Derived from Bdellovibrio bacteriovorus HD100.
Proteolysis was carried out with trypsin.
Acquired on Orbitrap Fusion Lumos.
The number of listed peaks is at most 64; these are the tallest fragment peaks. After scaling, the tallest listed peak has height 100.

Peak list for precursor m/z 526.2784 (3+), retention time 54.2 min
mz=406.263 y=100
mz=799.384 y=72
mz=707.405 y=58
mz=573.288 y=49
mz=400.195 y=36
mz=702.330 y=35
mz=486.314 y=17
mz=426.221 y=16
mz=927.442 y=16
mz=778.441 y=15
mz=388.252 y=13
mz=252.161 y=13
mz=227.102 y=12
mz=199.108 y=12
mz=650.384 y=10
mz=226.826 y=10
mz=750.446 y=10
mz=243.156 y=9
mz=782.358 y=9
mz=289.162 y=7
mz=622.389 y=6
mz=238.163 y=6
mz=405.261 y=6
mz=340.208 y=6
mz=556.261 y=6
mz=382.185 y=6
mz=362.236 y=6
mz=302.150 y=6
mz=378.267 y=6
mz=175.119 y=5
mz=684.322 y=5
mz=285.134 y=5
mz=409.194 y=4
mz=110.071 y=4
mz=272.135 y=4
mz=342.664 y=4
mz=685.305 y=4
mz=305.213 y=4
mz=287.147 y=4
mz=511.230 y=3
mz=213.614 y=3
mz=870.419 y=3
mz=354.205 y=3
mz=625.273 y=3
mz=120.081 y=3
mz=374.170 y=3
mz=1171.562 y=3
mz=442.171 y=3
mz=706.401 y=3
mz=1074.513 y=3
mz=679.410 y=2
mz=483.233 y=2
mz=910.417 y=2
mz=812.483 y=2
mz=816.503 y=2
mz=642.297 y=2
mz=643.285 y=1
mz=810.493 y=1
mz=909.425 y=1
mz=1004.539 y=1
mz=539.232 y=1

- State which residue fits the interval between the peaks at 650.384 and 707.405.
  The gap is 57.021, which matches glycine (G), residue mass 57.021.

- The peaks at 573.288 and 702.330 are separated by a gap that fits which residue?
  Spacing 129.042 -> glutamate (E), residue mass 129.043.

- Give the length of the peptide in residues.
  A total of 11 residues.

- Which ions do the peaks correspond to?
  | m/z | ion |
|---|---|
| 175.12 | y1 +R |
| 289.16 | y2 +N |
| 426.22 | y3 +H |
| 213.61 | y3^2 |
| 573.29 | y4 +F |
| 287.15 | y4^2 |
| 702.33 | y5 +E |
| 799.38 | y6 +P |
| 400.20 | y6^2 |
| 870.42 | y7 +A |
| 927.44 | y8 +G |
| 1074.51 | y9 +F |
| 1171.56 | y10 +P |
| 406.26 | b1 +[+304.2071]-T |
| 650.38 | b3 +PF |
| 707.41 | b4 +G |
| 778.44 | b5 +A |
| 1004.54 | b7 +PE |
| 272.14 | y2-NH3 |
| 409.19 | y3-NH3 |
| 556.26 | y4-NH3 |
| 684.32 | y5-H2O |
| 685.31 | y5-NH3 |
| 342.66 | y5-H2O^2 |
| 782.36 | y6-NH3 |
| 909.43 | y8-H2O |
| 910.42 | y8-NH3 |
| 378.27 | a1 |
| 622.39 | a3 |
| 679.41 | a4 |
| 750.45 | a5 |
| 199.11 | internal-PE-CO |
| 227.10 | internal-PE |
| 285.13 | internal-FH |
| 302.15 | internal-PFG |
| 374.17 | internal-PEF |
| 511.23 | internal-PEFH |
| 625.27 | internal-PEFHN |
| 110.07 | immonium H |
| 120.08 | immonium F |
| 305.21 | intact tag |

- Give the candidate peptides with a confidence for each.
  [+304.2071]-TPFGAPEFHNR, probability 0.99

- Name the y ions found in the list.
  y1, y2, y3, y4, y5, y6, y7, y8, y9 and y10.

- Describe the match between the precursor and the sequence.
  Against the calculated m/z of 526.2779, the error is +1.0 ppm.

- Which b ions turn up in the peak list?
  b1, b3, b4, b5 and b7.